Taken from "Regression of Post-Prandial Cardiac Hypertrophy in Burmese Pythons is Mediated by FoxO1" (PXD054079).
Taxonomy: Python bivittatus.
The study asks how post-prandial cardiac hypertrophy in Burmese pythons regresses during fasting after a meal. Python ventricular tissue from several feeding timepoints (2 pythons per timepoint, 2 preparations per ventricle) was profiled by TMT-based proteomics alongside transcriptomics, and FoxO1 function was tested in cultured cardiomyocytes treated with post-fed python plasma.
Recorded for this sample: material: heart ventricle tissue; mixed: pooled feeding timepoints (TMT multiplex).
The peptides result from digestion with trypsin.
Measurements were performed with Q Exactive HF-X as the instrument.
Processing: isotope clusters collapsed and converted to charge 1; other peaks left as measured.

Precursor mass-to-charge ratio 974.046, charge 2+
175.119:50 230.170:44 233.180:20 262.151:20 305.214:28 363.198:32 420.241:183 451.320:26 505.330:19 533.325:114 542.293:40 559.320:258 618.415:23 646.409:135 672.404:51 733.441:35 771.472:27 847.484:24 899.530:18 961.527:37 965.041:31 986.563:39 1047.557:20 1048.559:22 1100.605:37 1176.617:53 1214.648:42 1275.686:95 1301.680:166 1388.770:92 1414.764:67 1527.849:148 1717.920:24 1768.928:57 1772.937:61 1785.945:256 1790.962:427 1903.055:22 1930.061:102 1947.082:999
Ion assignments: y1 (175.119); y2 (262.151); y3 (363.198); y5 (559.320); y6 (672.404); y7 (771.472); y8 (899.530); y9 (986.563); y10 (1100.605); y11 (1214.648); y12 (1301.680); y13 (1414.764); y14 (1527.849); b1 (420.241); b2 (533.325); b3 (646.409); b4 (733.441); b5 (847.484); b6 (961.527); b7 (1048.559); b8 (1176.617); b9 (1275.686); b10 (1388.770); y5-NH3 (542.293); a2 (505.330); a3 (618.415); precursor-H2O²⁺ (965.041); precursor (1947.082); whole tag (305.214)
Proposed peptide: [TMTpro]-DLISNNSQVIPVTSR
P(correct): 0.99
Modifications: a TMTpro tag on the N-terminus; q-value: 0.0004; From protein: DNA-directed RNA polymerase II subunit RPB3 (POLR2C, A0A9F2WFG7)